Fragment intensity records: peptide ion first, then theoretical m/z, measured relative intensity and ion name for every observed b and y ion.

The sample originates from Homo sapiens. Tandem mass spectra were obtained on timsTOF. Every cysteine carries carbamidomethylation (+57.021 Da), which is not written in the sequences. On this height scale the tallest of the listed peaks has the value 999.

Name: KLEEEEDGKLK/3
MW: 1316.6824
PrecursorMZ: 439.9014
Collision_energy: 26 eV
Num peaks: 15
260.197 911 y2
371.229 596 b3
388.292 727 y3
445.313 648 y4
500.271 500 b4
529.754 999 b9(2+)
560.340 333 y5
586.296 876 b10(2+)
595.301 920 y10(2+)
629.314 491 b5
689.383 79 y6
758.357 158 b6
818.425 473 y7
947.468 482 y8
1076.511 359 y9

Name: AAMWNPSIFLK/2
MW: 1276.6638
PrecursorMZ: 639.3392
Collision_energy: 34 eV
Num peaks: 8
260.197 824 y2
407.265 885 y3
574.244 359 b5
607.381 517 y5
704.434 833 y6
818.477 999 y7
1004.556 482 y8
1135.597 210 y9

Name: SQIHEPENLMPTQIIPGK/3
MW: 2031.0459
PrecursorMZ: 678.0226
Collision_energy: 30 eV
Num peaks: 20
301.187 656 y3
427.261 463 y8(2+)
466.241 409 b4
468.215 481 b8(2+)
492.781 470 y9(2+)
524.757 728 b9(2+)
527.355 247 y5
590.277 541 b10(2+)
595.283 217 b5
655.414 596 y6
692.336 500 b6
719.392 722 y13(2+)
756.461 313 y7
809.898 999 b14(2+)
821.379 343 b7
853.514 457 y8
935.422 541 b8
984.555 253 y9
1048.506 313 b9
1179.546 343 b10

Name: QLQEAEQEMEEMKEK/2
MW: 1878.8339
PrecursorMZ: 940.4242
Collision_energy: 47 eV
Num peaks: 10
404.250 576 y3
499.251 118 b4
535.291 940 y4
570.288 987 b5
664.333 694 y5
699.331 681 b6
924.417 881 y7
1053.459 447 y8
1181.518 999 y9
1310.560 658 y10

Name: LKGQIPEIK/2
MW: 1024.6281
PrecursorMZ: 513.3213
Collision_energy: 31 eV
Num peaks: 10
260.197 446 y2
427.266 333 b4
486.292 666 y4
540.350 548 b5
599.376 414 y5
727.435 199 y6
766.446 285 b7
784.456 999 y7
879.530 414 b8
912.551 64 y8

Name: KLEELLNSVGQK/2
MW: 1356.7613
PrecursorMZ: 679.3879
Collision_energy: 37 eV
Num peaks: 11
371.229 746 b3
518.293 493 y5
613.356 289 b5
632.336 746 y6
726.440 337 b6
745.420 614 y7
858.504 253 y8
987.547 831 y9
1026.583 975 b9
1116.589 999 y10
1229.674 638 y11

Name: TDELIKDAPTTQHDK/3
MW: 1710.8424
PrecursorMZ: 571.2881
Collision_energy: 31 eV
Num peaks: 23
262.140 348 y2
346.124 365 b3
408.211 297 b7(2+)
413.706 628 y7(2+)
449.225 519 y8(2+)
459.209 234 b4
492.256 137 b9(2+)
506.738 657 y9(2+)
527.257 999 y4
570.786 371 y10(2+)
572.293 325 b5
627.328 645 y11(2+)
628.305 525 y5
700.388 411 b6
729.353 451 y6
748.391 674 y13(2+)
805.905 417 y14(2+)
815.415 280 b7
826.405 788 y7
886.452 200 b8
897.442 451 y8
1012.469 382 y9
1140.564 337 y10

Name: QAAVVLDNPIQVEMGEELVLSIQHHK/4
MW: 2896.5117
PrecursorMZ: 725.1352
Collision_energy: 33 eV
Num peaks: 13
469.277 371 b5
582.361 396 b6
666.867 520 y11(2+)
695.378 726 y12(2+)
697.388 694 b7
760.898 380 y13(2+)
811.431 388 b8
825.419 570 y14(2+)
862.489 239 y7
874.954 999 y15(2+)
938.983 735 y16(2+)
961.558 495 y8
1044.051 553 y18(2+)

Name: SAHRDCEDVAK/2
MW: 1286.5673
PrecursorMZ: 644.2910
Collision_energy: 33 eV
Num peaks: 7
432.245 906 y4
721.319 999 y6
727.294 476 b6
836.345 767 y7
971.364 500 b8
1070.432 476 b9
1141.469 116 b10

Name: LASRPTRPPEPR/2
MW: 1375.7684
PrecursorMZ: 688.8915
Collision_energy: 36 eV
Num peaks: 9
272.160 493 b3
272.172 560 y2
428.262 366 b4
595.320 207 y5
751.421 999 y6
852.469 360 y7
949.521 299 y8
1105.611 67 b10
1105.623 500 y9

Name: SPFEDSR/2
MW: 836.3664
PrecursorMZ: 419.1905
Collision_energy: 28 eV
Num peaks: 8
262.151 606 y2
332.160 275 b3
377.178 73 y3
461.203 34 b4
506.221 909 y4
653.289 999 y5
663.262 188 b6
750.342 210 y6

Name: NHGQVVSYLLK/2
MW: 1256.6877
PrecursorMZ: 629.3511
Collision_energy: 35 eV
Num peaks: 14
309.131 353 b3
373.281 579 y3
437.189 608 b4
536.258 999 b5
623.376 518 y5
635.326 68 b6
722.358 774 b7
722.445 383 y6
821.513 616 y7
885.421 368 b8
949.572 300 y8
998.505 143 b9
1006.593 548 y9
1111.589 330 b10

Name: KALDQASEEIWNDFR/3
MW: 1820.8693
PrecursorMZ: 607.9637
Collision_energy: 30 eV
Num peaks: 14
322.187 734 y2
428.250 999 b4
437.214 885 y3
486.735 227 b9(2+)
551.257 560 y4
556.309 484 b5
627.346 628 b6
714.378 908 b7
737.337 787 y5
843.421 659 b8
850.421 500 y6
972.463 439 b9
979.463 379 y7
1085.547 272 b10